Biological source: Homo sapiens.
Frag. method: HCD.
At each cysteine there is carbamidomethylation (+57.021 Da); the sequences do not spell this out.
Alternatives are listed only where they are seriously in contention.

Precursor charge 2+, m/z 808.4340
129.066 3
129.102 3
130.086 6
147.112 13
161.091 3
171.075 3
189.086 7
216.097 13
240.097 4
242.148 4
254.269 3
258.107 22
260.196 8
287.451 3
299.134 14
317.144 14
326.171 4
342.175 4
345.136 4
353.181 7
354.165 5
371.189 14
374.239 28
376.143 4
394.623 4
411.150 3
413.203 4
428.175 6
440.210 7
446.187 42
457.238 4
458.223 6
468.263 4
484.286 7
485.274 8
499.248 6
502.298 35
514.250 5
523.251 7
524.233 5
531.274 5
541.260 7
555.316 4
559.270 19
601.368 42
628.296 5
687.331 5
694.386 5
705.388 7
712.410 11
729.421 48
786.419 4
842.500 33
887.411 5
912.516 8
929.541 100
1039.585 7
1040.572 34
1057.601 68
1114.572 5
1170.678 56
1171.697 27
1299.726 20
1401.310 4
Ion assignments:
y1 +K	147.112
y2 +I	260.196
y3 +N	374.239
y4 +Q	502.298
y5 +V	601.368
y6 +Q	729.421
y7 +L	842.500
y8 +S	929.541
y9 +Q	1057.601
y10 +L	1170.678
y11 +E	1299.726
b2 +TS	189.086
b3 +Q	317.144
b4 +E	446.187
b5 +L	559.270
b6 +Q	687.331
b10	1114.572
y1-H2O	129.102
y1-NH3	130.086
y4-H2O	484.286
y4-NH3	485.274
y8-NH3	912.516
y9-H2O	1039.585
y9-NH3	1040.572
y12-H2O^2	705.388
b2-H2O	171.075
b3-H2O	299.134
b4-H2O	428.175
b5-H2O	541.260
a2	161.091
a5	531.274
internal SQ	216.097
internal QE-H2O	240.097
internal LQ	242.148
internal QE	258.107
internal VQN	342.175
internal QEL-H2O	353.181
internal QEL	371.189
internal QSLQ	457.238
internal SQEL	458.223
internal QELQ	499.248
Candidates:
1) TSQELQSLQVQNIK 99%
Mods: none
Chemical formula: C68H118N20O25
Calculated monoisotopic mass: 1614.8577 Da
Error: -2.6 ppm
Protein match: C-type lectin domain family 1 member A (CLEC1A, Q8NC01)
Organism: Homo sapiens
Measured neutral mass: 1614.853 Da
Order taken from the database: T1-S2